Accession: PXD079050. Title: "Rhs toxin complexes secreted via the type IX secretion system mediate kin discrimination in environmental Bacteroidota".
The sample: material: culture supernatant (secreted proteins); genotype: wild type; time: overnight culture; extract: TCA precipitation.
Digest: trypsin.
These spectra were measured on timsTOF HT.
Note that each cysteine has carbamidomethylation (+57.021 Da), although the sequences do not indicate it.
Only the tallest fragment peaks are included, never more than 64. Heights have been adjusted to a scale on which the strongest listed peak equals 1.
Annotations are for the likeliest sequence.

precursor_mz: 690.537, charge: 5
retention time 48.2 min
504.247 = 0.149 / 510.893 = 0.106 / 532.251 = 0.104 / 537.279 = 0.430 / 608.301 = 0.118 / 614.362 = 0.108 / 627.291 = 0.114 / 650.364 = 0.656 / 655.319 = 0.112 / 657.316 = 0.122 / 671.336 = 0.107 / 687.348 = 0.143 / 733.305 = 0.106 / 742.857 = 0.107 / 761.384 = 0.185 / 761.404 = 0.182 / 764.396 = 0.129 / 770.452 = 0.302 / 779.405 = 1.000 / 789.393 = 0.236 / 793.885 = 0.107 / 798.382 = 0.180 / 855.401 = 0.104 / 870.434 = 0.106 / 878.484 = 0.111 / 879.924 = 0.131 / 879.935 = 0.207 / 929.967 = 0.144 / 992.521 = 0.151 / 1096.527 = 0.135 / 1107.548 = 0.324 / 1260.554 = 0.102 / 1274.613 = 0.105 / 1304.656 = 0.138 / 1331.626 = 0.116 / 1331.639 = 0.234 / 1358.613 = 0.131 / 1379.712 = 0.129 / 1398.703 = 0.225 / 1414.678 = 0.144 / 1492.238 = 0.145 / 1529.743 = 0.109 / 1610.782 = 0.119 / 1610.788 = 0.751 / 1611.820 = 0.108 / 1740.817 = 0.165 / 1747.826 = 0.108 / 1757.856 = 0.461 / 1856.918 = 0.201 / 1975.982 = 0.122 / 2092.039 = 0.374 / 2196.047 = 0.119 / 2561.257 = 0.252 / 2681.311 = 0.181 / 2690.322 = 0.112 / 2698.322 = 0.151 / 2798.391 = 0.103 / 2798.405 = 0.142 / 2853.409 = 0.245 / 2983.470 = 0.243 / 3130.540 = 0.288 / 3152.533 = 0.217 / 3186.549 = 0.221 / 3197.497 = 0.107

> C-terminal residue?
Arginine, R.

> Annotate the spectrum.
537.279: y4, 650.364: y5 +L, 779.405: y6 +E, 878.484: y7 +V, 992.521: y8 +N, 1107.548: y9 +D, 1398.703: y11 +YK, 1610.782: y13 +PD, 1757.856: y14 +F, 1856.918: y15 +V, 2561.257: y21, 2698.322: y22 +H, 2983.470: y25 +EGV, 1492.238: y25²⁺, 3130.540: y26 +F, 1358.613: b12, 1740.817: y14-NH3, 870.434: y14-H2O²⁺, 1975.982: y16-H2O, 2681.311: y22-NH3, 733.305: b7-H2O, 504.247: int PDYK

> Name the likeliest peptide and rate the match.
NM(+15.99)GFEGVHLDIEPHVFPDYKDNVELYAQR
Est. probability: 99%
Lower-ranked matches: none

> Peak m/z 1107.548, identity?
m/z 1107.548 is y9: the last 9 residues (DNVELYAQR), charge 1+.

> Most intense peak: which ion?
The peak at m/z 779.405 comes from y6, that is, the last 6 residues (ELYAQR), charge 1+.

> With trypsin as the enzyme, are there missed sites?
The chain stayed uncut after K20, which makes 1.

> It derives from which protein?
Uncharacterized protein (D1632_05015, A0A3M7LFK6), residues 515 to 543; it is shared, with other genes numbering 1.